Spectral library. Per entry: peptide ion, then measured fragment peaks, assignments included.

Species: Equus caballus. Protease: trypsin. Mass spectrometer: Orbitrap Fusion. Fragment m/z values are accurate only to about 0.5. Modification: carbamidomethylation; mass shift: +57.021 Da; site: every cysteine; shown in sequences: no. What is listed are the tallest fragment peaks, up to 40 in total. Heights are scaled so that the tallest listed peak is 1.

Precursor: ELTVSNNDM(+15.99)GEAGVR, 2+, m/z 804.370
1167.70 = 0.143; 1166.53 = 0.388 <y11 13C>; 1165.57 = 0.742 <y11>; 1079.50 = 0.139 <y10 13C>; 1078.55 = 0.174 <y10>; 964.52 = 0.185 <y9>
796.63 = 0.322; 795.68 = 0.877 <precursor-H2O^2+>; 794.66 = 0.214; 793.64 = 0.228; 792.30 = 0.256; 790.96 = 0.203
789.60 = 0.240; 788.59 = 0.261; 787.53 = 0.888; 786.62 = 1.000; 785.62 = 0.201; 782.38 = 0.176
778.66 = 0.299; 777.70 = 0.394; 776.56 = 0.146; 775.60 = 0.294; 773.52 = 0.192; 772.62 = 0.434
771.47 = 0.143; 770.40 = 0.200; 769.50 = 0.244; 766.43 = 0.160; 764.55 = 0.164; 756.50 = 0.215
755.66 = 0.138; 752.87 = 0.179; 740.45 = 0.144; 735.60 = 0.140; 683.58 = 0.429 <y13^2+>; 676.44 = 0.156
632.94 = 0.198 <y12^2+>; 425.22 = 0.159 <b4-H2O>; 402.30 = 0.166 <y4>; 331.30 = 0.150 <y3>
Assignment confidence: high, 99%

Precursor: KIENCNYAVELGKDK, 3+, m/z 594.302
993.56 = 0.274 <b8>; 859.50 = 0.280 <y8>; 827.09 = 1.000 <y14^2+>; 818.08 = 0.507 <b14^2+>; 789.53 = 0.206 <y7 13C>; 788.56 = 0.512 <y7>
770.64 = 0.638 <y13^2+>; 760.52 = 0.249 <b13^2+>; 759.47 = 0.213 <b6>; 705.92 = 0.514 <y12^2+>; 689.43 = 0.481 <y6>; 688.17 = 0.203
667.66 = 0.259 <b11^2+>; 611.45 = 0.347 <b10^2+>; 588.74 = 0.676; 587.92 = 0.878; 587.13 = 0.249; 585.76 = 0.708
584.82 = 0.775; 582.82 = 0.336; 582.03 = 0.420; 579.46 = 0.409; 578.30 = 0.386; 577.33 = 0.461
576.29 = 0.687; 574.10 = 0.271; 573.03 = 0.815; 571.91 = 0.232; 568.41 = 0.457; 567.53 = 0.297
563.53 = 0.227; 562.57 = 0.442; 561.65 = 0.411; 560.43 = 0.328 <y5>; 555.21 = 0.237; 462.02 = 0.404 <b7^2+>
447.42 = 0.449 <y4>; 394.97 = 0.221 <y7^2+>; 356.11 = 0.615; 355.11 = 0.536
Assignment confidence: high, 99%

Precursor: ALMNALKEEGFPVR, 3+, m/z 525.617
738.75 = 0.190; 702.31 = 0.229; 696.65 = 0.240; 695.95 = 0.813 <y12^2+>; 695.05 = 0.374; 638.74 = 0.141
630.63 = 0.438 <y11^2+>; 628.23 = 0.141; 614.29 = 0.159 <b6>; 603.11 = 0.380 <b11^2+>; 600.77 = 0.160; 591.39 = 0.142
588.70 = 0.152; 585.70 = 0.143; 581.03 = 0.825; 575.37 = 0.394 <y5>; 537.97 = 0.198 <y9^2+>; 519.99 = 0.303
519.14 = 0.930; 518.18 = 0.249 <y4>; 516.89 = 0.648; 516.03 = 0.646; 514.43 = 0.267; 513.28 = 0.155
509.50 = 0.276; 508.21 = 0.581; 507.26 = 1.000; 504.31 = 0.151; 503.42 = 0.142; 501.35 = 0.304
500.62 = 0.436; 489.47 = 0.265; 481.45 = 0.205 <y8^2+>; 480.25 = 0.147; 479.28 = 0.186; 465.25 = 0.237
464.46 = 0.306 <y12^3+>; 447.08 = 0.142; 415.26 = 0.271; 371.22 = 0.393 <y3>
Assignment confidence: high, 99%